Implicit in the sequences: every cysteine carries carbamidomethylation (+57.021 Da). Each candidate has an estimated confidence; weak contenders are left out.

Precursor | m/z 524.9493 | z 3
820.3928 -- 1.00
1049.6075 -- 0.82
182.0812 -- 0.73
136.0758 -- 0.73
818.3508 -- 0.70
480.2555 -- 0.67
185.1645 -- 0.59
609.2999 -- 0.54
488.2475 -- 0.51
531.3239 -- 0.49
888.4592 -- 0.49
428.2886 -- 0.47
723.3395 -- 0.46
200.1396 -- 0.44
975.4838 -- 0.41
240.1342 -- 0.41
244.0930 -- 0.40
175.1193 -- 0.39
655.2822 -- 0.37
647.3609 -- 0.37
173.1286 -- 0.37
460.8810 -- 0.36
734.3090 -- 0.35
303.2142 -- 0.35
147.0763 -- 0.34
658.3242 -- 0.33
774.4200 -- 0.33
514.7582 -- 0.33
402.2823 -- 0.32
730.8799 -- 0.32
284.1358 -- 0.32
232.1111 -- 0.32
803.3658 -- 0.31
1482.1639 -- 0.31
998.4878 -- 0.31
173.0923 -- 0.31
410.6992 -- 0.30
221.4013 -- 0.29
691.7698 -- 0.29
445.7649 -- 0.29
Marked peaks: y2 303.2142, y3 402.2823, y8++ 488.2475, y4 531.3239, y6 774.4200, y7 888.4592, y8 975.4838
Ranked matches:
#1 IKENLSNQDEVRK (99%)
Formula: C65H113N21O24 | Error: -0.4 ppm | Explained intensity: 17% | Cleavages seen: 6 of 12 | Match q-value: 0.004 | Source protein: DNA polymerase V (CELE_K04C2.2, Q21210) | Taxon: Caenorhabditis elegans | Neutral mass: 1571.826 Da

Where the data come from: Species of origin: Caenorhabditis elegans. Recorded for this sample: strain: syp-4::ha(ie29); gfp::cosa-1(meIs8); genotype: HA-tagged SYP-4, GFP-tagged COSA-1; material: meiotic nuclei from germline; time: young adult (48 hours after L1); medium: peptone-enriched nematode growth medium with E. coli OP50; treatment: bait: anti-HA antibody (SYP-4::HA); extract: anti-HA immunoprecipitation, in-gel digestion. Proteolysis was carried out with chymotrypsin.